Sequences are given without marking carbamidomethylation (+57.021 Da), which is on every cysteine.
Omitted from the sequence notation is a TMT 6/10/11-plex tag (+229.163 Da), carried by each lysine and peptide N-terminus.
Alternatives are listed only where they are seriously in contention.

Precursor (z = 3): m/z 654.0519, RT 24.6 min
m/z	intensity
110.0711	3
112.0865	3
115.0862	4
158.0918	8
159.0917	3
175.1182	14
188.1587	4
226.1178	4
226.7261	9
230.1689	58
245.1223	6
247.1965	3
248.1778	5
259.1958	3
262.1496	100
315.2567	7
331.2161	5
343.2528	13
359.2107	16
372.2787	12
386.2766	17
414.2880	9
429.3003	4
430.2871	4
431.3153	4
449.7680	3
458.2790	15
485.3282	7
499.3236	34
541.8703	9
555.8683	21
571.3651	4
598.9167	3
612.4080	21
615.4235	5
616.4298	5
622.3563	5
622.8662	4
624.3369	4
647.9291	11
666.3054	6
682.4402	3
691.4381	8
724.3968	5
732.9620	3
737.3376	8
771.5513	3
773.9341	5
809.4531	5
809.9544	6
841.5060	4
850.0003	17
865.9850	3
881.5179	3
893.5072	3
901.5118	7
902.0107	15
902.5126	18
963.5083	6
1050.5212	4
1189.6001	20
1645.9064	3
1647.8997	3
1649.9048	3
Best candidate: LAKPEILASTTDSR
Estimated probability: 99%
PTMs: only the fixed ones
Molecular formula: C80[13C]8H152N20[15N]2O27
Error: -3.4 ppm
Share of listed intensity explained: 67%
Bond coverage: 10 of 13
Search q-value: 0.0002
Precursor neutral mass: 1959.134 Da
Residues whose order the peaks leave open: P4-E5, T10-D12
Identified fragments: 175.1182 = y1+ | 262.1496 = y2+ | 666.3054 = y6+ | 737.3376 = y7+ | 963.5083 = y9+ | 1189.6001 = y11+ | 773.9341 = y12++ | 809.4531 = y13++ | 343.2528 = b1+ | 414.2880 = b2+ | 771.5513 = b3+ | 386.2766 = b3++ | 499.3236 = b5++ | 555.8683 = b6++ | 612.4080 = b7++ | 647.9291 = b8++ | 691.4381 = b9++ | 850.0003 = b12++ | 893.5072 = b13++ | 158.0918 = y1-NH3+ | 245.1223 = y2-NH3+ | 682.4402 = b9-H2O++ | 732.9620 = b10-H2O++ | 315.2567 = a1+ | 429.3003 = AK internal | 112.0865 = immonium R-NH3 | 230.1689 = cleaved tag | 809.9544 = y13++ isotope

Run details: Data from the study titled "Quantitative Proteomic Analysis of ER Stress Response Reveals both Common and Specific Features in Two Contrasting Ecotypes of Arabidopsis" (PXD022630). Derived from Arabidopsis thaliana. The sample: material: whole seedlings. The sample was digested using trypsin. Run on Q Exactive, fragmented with HCD.